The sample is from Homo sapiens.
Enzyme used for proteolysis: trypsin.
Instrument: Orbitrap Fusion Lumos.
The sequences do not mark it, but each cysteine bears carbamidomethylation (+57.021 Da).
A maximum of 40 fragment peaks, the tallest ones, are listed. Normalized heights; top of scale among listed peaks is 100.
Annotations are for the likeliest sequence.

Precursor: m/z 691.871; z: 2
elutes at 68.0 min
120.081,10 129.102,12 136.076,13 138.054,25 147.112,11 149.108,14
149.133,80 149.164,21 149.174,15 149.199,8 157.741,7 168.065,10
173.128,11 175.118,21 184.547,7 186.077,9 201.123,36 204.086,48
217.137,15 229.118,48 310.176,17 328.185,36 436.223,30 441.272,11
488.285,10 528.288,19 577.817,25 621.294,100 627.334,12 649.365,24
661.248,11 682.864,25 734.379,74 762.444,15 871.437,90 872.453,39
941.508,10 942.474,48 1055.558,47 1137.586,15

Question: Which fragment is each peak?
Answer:
y7 621.294
y9 871.437
y8 734.379
b2 229.118
y10 942.474
y11 1055.558
a2 201.123
b3 328.185
y9^2 436.223
parent-H2O^2 682.864
y12^2 577.817
b6 649.365
y1 175.118
y11^2 528.288
b3-H2O 310.176
b7 762.444
b4 441.272

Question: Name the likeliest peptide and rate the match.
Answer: EVVLAHLGGGSTSR 99%

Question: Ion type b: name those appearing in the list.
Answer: b2, b3, b4, b6 and b7.